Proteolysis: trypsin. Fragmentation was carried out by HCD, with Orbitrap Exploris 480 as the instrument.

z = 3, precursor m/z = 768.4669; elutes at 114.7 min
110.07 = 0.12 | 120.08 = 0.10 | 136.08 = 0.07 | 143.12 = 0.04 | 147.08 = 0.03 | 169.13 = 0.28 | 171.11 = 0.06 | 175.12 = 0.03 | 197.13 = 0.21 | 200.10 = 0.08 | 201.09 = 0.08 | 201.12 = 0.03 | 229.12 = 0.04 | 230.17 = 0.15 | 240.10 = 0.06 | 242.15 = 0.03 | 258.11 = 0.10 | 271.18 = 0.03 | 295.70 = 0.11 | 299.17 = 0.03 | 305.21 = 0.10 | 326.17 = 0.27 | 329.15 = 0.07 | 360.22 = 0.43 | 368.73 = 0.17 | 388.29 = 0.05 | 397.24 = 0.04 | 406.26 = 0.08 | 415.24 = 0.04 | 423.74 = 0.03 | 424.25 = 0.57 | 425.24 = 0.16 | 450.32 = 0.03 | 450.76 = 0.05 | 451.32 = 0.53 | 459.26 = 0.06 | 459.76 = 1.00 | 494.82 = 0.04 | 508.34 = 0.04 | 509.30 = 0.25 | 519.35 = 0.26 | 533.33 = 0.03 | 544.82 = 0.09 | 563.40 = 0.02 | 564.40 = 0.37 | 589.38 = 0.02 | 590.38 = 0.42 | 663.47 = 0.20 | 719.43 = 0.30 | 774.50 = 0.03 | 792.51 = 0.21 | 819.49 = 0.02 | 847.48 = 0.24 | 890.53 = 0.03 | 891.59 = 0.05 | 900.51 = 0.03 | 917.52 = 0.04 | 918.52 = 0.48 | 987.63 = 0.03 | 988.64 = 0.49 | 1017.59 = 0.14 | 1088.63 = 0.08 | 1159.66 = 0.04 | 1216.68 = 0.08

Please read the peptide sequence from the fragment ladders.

The precursor ion at m/z 768.4669 carries charge 3+, so its neutral mass is 2302.379 Da.

Reading the y ions from the C-terminus, with water plus a proton (19.018) as the start:
y1 451.32: +432.30 = K(+304.21)
y2 564.40: +113.08 = L/I
y3 663.47: +99.07 = V
y4 792.51: +129.04 = E
y5 891.59: +99.08 = V
y6 988.64: +97.05 = P
From the last y ion to the whole peptide (MH+): 1314.75 = an unassigned stretch

b-ion ladder, read starting at the N-terminus, from a single proton (1.007):
b1 406.26: +405.25 = T with the terminal +304.21
b2 519.35: +113.09 = L/I
b3 590.38: +71.03 = A
b4 719.43: +129.05 = E
b5 847.48: +128.05 = Q
b6 918.52: +71.04 = A
b7 1017.59: +99.07 = V
b8 1088.63: +71.04 = A
b9 1159.66: +71.03 = A
b10 1216.68: +57.02 = G

The complement of y 988.64 lies 99.07 from b 1216.68: V

(tmtpro)-TIAEQAVAAGVPVEVIK(tmtpro) is the matched peptide, and its calculated mass is 2302.376 Da. Telling L from I takes more than these masses.

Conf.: firm, 99%
Fragment ions:
143.12 internal AV-CO
169.13 internal VP-CO
171.11 internal AV
197.13 internal VP
200.10 internal QA
201.09 internal AE
201.12 internal VE-CO
229.12 internal VE
240.10 internal EQ-H2O
242.15 internal AVA
258.11 internal EQ
299.17 internal QAV
305.21 tag ion
326.17 internal PVE
329.15 internal AEQ
406.26 b1
425.24 internal VPVE
451.32 y1
494.82 y6^2
519.35 b2
564.40 y2
590.38 b3
663.47 y3
719.43 b4
774.50 y4-H2O
792.51 y4
819.49 a5
847.48 b5
890.53 a6
891.59 y5
900.51 b6-H2O
918.52 b6
988.64 y6
1017.59 b7
1088.63 b8
1159.66 b9
1216.68 b10